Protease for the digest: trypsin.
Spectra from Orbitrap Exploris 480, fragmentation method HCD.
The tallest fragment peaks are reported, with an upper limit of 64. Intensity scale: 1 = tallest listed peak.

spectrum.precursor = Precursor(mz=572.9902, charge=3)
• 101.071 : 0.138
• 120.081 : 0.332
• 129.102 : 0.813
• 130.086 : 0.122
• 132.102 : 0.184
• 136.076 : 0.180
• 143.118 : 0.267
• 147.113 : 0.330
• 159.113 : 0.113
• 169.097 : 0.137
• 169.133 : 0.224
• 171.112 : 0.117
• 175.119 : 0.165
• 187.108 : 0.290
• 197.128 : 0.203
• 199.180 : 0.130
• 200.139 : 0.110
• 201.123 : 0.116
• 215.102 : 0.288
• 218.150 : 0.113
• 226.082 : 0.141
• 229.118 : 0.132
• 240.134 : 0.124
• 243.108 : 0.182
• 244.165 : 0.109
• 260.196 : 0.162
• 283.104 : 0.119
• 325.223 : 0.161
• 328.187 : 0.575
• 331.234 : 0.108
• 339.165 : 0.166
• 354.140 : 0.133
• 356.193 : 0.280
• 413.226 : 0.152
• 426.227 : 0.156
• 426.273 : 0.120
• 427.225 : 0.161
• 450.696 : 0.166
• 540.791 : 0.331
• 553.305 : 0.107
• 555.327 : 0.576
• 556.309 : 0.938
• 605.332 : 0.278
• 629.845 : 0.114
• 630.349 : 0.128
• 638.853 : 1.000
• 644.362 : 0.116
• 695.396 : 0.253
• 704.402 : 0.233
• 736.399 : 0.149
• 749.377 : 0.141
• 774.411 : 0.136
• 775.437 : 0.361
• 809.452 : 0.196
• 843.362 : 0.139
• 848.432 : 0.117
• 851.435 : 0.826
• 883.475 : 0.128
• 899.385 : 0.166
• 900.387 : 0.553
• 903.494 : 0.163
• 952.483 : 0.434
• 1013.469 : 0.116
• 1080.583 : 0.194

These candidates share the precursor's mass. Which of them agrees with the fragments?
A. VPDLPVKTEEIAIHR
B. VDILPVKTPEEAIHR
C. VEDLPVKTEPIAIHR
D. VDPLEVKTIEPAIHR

The answer is B.

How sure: firm, 99%
Ion assignments: {"175.12": "y1", "187.11": "a2", "215.10": "b2", "325.22": "int. PVK", "328.19": "b3", "426.27": "int. PVKT", "540.79": "y9 2+", "629.85": "y11-H2O 2+", "630.35": "y11-H2O 2+ 13C", "638.85": "y11 2+", "695.40": "y12 2+", "809.45": "y14 2+", "851.44": "y7", "952.48": "y8", "1080.58": "y9"}